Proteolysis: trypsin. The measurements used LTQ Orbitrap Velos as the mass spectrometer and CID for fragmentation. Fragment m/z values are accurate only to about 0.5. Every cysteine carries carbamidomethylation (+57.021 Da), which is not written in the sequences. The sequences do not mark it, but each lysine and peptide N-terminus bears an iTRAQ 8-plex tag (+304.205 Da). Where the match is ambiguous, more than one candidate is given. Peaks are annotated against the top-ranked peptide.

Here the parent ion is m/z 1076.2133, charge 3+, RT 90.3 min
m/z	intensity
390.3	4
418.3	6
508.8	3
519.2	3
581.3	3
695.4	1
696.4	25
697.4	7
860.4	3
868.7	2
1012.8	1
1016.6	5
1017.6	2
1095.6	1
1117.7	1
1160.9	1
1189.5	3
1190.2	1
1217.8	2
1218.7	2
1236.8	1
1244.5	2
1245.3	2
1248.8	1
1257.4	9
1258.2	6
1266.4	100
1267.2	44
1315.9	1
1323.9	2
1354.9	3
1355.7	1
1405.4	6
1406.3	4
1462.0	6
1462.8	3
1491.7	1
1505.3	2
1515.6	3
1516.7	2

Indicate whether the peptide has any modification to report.
No, none.

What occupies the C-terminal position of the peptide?
Arginine, i.e. R.

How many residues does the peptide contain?
Residue count: 27.

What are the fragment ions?
- 519.2: y4
- 1016.6: y8
- 508.8: y8^2+
- 1189.5: y22^2+
- 1217.8: y23^2+
- 1266.4: y24^2+
- 1323.9: y25^2+
- 1405.4: y26^2+
- 418.3: b1
- 581.3: b2
- 696.4: b3
- 1095.6: b8
- 1354.9: b23^2+
- 1257.4: y24-H2O^2+
- 697.4: b3 M+1
- 1017.6: y8 M+1

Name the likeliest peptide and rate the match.
IYDPGGSTPLGEEVSAAFDRLVEENTR
Confidence: confident
Lower-ranked matches: none

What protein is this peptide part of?
TNFAIP3-interacting protein 1 (Tnip1, A6HEJ9, Rattus norvegicus), residues 9 to 35.